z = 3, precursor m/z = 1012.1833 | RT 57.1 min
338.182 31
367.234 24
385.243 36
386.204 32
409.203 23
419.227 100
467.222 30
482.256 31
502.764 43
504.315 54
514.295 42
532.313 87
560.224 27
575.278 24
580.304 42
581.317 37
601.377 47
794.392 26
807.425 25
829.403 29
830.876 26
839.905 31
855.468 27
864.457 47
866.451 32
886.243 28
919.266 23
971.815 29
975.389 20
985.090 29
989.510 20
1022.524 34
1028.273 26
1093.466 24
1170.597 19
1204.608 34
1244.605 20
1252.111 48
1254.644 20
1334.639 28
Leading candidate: GTLFLPPEPGPFPGIVDMFGTGGGLLEYR
Conf.: fairly high
Modified residues: none | Chemical formula: C143H212N32O39S | Precursor error: -1.0 ppm | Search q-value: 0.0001 | Neutral mass: 3033.528 Da
Assigned peaks:
338.182 → y2
367.234 → int PGIV
419.227 → b4
467.222 → y3
482.256 → int PGIVD
502.764 → y10-H2O 2+
504.315 → a5
514.295 → b5-H2O
532.313 → b5
575.278 → int PPEPGP
580.304 → y4
807.425 → y7
855.468 → b8
864.457 → y8
1022.524 → y10
1252.111 → y24 2+

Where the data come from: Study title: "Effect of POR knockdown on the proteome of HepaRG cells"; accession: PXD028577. The specimen is from Homo sapiens. Experimental condition: strain: HepaRG; material: differentiated HepaRG cells. Digest: trypsin. Recorded on 6550 iFunnel Q-TOF LC/MS.